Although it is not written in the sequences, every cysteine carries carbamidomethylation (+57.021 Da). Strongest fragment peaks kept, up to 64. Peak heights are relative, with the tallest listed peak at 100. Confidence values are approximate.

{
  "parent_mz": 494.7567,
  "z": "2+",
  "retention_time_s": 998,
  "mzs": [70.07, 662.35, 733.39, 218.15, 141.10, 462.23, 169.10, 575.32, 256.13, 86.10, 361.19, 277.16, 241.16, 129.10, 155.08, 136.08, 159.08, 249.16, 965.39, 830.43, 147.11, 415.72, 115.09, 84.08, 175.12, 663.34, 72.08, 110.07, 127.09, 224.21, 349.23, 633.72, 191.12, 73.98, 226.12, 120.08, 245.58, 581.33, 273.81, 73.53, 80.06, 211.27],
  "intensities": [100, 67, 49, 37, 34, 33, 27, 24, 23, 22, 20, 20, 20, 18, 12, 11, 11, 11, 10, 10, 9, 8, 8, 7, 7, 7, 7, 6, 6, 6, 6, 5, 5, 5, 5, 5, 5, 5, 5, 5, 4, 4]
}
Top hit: TGPASLTGER
Chance of being right: 99%
Modifications: none | Theoretical neutral mass: 987.4985 Da | Explained intensity: 66% | Bond coverage: 7 of 9 | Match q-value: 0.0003 | Source protein: Succinate-fumarate transporter (SMACR_08829, A0A8S8ZHU6) | Protein's organism: Sordaria macrospora
Interpreted peaks:
- P immonium, 70.07
- L/I immonium, 86.10
- int GP-CO, 127.09
- int PA-CO, 141.10
- int GP, 155.08
- b2, 159.08
- int PA, 169.10
- y1, 175.12
- int GPA, 226.12
- b3, 256.13
- y3, 361.19
- y8(2+), 415.72
- y4, 462.23
- y5, 575.32
- y6, 662.35
- y7, 733.39
- y8, 830.43

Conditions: The specimen is from Sordaria macrospora. Mycelium (liquid SWG, 4 days) or ascospores (solid SWG, 9-12 days) ground in liquid nitrogen, lysed; 12% SDS-PAGE lanes cut into 6 slices, in-gel digestion, C18 STAGE tips; nanoLC C18 on Q Exactive HF, data-dependent top-10 HCD. Sample conditions: genotype: wild type; medium: SWG medium. Digestion enzyme: trypsin. Instrument and fragmentation method: Q Exactive HF, HCD.